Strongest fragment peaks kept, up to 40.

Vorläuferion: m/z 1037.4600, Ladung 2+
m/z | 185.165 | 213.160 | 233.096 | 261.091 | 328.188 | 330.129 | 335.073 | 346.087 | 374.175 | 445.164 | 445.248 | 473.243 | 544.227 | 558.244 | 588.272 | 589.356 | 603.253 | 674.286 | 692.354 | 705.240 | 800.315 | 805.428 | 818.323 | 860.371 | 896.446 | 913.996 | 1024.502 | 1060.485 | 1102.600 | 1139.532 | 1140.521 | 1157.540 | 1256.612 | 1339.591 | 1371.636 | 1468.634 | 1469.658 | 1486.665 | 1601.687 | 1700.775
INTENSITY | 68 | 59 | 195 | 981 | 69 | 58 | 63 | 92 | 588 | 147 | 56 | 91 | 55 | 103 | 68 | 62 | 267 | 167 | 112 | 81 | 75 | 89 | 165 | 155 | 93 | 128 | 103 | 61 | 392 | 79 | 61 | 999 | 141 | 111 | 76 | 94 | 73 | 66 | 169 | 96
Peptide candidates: {"MEIVDDDVPSLWAHGFQD": "90%"}
Theoretical neutral mass: 2072.9150 Da | Error: -4.6 ppm | Explained intensity: 74% | Cleavages seen: 11 of 17 | Source protein: Beta-crystallin B3 (CRYBB3, P26998) | Measured neutral mass: 2072.905 Da | Residues whose order the peaks leave open: M1-E2, S10-L11, H14-D18
Peaks accounted for: 185.165 = int. IV-CO | 213.160 = int. IV | 233.096 = a2 | 261.091 = b2 | 328.188 = int. IVD | 330.129 = int. VDD | 346.087 = int. DDD | 374.175 = b3 | 445.248 = a4 | 473.243 = b4 | 588.272 = b5 | 603.253 = y5 | 674.286 = y6 | 692.354 = int. PSLWAH | 800.315 = b7-H2O | 818.323 = b7 | 860.371 = y7 | 1060.485 = y9 | 1139.532 = y10-H2O | 1140.521 = y10-NH3 | 1157.540 = y10 | 1256.612 = y11 | 1371.636 = y12 | 1486.665 = y13 | 1601.687 = y14

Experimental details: Material from Homo sapiens was analysed. Fragmented by HCD.